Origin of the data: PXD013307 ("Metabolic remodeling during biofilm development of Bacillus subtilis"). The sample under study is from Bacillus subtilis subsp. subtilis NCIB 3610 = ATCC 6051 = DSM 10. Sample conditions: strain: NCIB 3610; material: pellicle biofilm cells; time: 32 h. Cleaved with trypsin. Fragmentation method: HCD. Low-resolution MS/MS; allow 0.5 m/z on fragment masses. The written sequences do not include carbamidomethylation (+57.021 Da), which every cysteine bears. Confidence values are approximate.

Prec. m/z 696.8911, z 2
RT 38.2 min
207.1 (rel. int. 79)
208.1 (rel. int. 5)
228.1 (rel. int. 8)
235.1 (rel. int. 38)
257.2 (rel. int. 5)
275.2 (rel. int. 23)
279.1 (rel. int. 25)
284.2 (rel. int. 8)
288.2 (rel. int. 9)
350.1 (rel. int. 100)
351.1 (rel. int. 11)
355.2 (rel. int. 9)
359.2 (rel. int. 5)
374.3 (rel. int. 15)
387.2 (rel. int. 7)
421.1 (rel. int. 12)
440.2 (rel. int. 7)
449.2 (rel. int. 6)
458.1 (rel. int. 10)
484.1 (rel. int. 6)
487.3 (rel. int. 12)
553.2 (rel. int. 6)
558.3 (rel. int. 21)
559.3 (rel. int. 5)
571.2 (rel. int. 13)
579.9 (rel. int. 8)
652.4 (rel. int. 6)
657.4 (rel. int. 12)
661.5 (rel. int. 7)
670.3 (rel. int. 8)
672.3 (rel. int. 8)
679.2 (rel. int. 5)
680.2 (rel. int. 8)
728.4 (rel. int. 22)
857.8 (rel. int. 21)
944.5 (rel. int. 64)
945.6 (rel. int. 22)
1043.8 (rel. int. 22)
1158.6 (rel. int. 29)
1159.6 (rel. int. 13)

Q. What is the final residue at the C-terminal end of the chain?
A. K, that is, lysine.

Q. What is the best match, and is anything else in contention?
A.
1) AYDVSEAVALVKK	99%

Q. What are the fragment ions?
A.
207.1  a2
235.1  b2
257.2  y2-H2O
275.2  y2
350.1  b3
351.1  b3 iso1
374.3  y3
421.1  a4
449.2  b4
487.3  y4
558.3  y5
559.3  y5 iso1
579.9  y11++
652.4  y12-H2O++
657.4  y6
661.5  y12++
728.4  y7
944.5  y9
945.6  y9 iso1
1158.6  y11
1159.6  y11 iso1

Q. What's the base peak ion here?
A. Peak m/z 350.1 -> b3: the first 3 residues (AYD), charge 1+.

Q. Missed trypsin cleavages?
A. Missed cleavages: 1; C-terminal to K12.

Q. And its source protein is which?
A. Large ribosomal subunit protein uL1 (rplA, Q06797), residues 20 to 32.